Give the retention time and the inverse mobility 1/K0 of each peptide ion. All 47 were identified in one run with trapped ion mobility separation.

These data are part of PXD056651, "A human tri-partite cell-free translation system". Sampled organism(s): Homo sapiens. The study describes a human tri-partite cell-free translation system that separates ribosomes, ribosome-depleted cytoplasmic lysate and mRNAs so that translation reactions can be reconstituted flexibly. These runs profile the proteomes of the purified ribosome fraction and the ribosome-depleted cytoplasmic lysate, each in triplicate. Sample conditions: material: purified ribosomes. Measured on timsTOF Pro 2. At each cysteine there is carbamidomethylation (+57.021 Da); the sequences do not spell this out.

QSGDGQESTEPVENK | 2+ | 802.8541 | 12.8 min | 1.001
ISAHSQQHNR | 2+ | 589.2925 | 2.8 min | 0.876
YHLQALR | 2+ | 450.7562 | 28.0 min | 0.805
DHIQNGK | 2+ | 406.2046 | 1.2 min | 0.732
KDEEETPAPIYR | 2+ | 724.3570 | 30.3 min | 0.961
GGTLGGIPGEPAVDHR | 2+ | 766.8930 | 46.9 min | 1.013
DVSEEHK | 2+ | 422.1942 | 3.6 min | 0.747
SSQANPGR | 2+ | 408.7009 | 4.8 min | 0.749
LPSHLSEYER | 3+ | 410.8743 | 30.1 min | 0.723
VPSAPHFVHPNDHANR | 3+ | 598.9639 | 24.4 min | 0.864
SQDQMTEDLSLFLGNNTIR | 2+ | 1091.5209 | 103.7 min | 1.202
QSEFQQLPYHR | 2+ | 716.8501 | 41.1 min | 0.970
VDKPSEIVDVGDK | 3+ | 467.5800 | 39.2 min | 0.790
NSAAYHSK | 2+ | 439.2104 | 1.6 min | 0.773
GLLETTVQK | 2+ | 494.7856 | 40.5 min | 0.829
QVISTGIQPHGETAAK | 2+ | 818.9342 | 30.1 min | 1.089
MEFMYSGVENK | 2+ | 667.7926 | 58.1 min | 0.967
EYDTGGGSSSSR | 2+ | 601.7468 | 9.2 min | 0.869
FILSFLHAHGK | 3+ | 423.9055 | 64.9 min | 0.734
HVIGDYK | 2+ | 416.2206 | 14.5 min | 0.783
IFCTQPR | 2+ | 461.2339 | 25.1 min | 0.814
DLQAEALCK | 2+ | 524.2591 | 38.2 min | 0.831
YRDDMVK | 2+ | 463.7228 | 12.6 min | 0.832
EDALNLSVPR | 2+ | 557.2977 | 60.3 min | 0.873
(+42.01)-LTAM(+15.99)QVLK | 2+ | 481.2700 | 57.5 min | 0.821
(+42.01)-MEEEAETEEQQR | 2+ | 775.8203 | 38.3 min | 1.008
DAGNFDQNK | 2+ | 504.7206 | 13.0 min | 0.808
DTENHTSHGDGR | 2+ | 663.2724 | 1.0 min | 0.899
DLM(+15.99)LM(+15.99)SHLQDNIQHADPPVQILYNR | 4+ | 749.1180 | 81.7 min | 0.955
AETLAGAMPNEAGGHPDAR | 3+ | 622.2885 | 38.4 min | 0.917
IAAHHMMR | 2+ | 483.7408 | 9.2 min | 0.833
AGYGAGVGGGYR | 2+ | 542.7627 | 26.0 min | 0.848
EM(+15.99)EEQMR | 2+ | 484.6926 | 9.6 min | 0.804
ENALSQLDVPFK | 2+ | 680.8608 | 81.0 min | 0.961
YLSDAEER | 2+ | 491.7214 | 17.1 min | 0.810
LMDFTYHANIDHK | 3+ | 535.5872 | 49.3 min | 0.802
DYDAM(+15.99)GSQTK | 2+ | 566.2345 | 10.5 min | 0.837
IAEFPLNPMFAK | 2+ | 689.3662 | 91.3 min | 0.980
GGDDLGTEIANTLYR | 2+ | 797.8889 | 81.3 min | 1.040
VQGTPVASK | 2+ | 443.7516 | 12.9 min | 0.764
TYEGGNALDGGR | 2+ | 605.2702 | 22.8 min | 0.886
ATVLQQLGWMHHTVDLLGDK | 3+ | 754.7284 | 90.6 min | 0.953
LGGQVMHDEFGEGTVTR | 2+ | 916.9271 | 48.5 min | 1.085
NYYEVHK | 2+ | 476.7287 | 14.4 min | 0.792
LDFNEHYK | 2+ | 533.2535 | 31.0 min | 0.875
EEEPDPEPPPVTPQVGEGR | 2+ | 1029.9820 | 55.8 min | 1.131
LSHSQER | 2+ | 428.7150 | 2.3 min | 0.773